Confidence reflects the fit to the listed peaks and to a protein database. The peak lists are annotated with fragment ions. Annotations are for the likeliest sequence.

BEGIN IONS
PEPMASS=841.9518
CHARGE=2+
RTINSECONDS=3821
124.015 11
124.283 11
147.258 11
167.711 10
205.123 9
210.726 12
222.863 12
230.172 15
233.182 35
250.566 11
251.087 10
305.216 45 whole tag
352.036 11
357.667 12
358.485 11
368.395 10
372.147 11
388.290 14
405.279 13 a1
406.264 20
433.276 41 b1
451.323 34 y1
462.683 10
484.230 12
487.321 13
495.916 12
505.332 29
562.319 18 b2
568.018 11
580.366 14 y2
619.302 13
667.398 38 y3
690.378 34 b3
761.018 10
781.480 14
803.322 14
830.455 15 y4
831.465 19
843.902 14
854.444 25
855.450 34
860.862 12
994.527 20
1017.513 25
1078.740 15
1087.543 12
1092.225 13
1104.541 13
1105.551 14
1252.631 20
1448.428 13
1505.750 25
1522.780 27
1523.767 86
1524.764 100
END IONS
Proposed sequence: [TMTpro]-QEQYYSEK[TMTpro]
How sure: 99%
Modified residues: a TMTpro tag on the N-terminus and a TMTpro tag on K8; Monoisotopic mass: 1681.8808 Da; Bonds covered: 7 of 7; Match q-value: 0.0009; Order taken from the database: none

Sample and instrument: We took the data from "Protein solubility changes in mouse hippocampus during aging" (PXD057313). In terms of species, the sample is from Mus musculus. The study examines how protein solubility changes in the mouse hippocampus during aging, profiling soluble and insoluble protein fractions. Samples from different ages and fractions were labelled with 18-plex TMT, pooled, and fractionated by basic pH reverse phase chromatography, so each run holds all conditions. Experimental condition: run type: fraction series; material: hippocampus; fraction: 34. Cleaved with trypsin. Acquired on Orbitrap Exploris 480 with HCD.